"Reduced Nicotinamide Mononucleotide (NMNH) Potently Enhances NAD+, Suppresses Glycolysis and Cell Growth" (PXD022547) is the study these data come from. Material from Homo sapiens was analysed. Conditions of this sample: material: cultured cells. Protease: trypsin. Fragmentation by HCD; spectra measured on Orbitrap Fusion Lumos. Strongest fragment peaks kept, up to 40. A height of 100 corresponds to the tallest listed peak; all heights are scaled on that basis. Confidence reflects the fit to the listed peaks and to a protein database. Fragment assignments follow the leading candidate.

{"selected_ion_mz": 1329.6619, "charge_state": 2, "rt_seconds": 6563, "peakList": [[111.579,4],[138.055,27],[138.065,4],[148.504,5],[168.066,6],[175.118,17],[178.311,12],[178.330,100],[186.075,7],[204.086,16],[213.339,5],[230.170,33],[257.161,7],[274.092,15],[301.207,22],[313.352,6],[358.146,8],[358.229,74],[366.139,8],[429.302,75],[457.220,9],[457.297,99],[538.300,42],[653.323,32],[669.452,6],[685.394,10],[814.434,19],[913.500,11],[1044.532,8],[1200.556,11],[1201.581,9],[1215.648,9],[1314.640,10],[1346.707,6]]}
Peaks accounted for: 175.118 [y1], 538.300 [y4], 653.323 [y5], 1200.556 [y10], 301.207 [b1], 358.229 [b2], 457.297 [b3], 685.394 [b5], 814.434 [b6], 913.500 [b7], 1044.532 [b8], 257.161 [y2-NH3], 429.302 [a3], 358.146 [internal-PME], 230.170 [intact tag]
Best match: [TMT6plex]-AGVPMEVMGLMLGEFVDDYTVR
Confidence: very strong, 99%
Alternative assignments: -
Modified residues: a TMT 6/10/11-plex tag on the N-terminus | Elemental formula: C115[13C]4H189N26[15N]O35S3 | Calculated mass: 2657.3106 Da | Mass error: -0.5 ppm | Explained intensity: 64% | Bond coverage: 11 of 21 | Protein: 26S proteasome non-ATPase regulatory subunit 14 (PSMD14, O00487) | Protein positions: 47-68 | Measured neutral mass: 2657.309 Da | Order not fixed by the main ion series: P4-M5, G9-L12, G13-D17, Y19-V21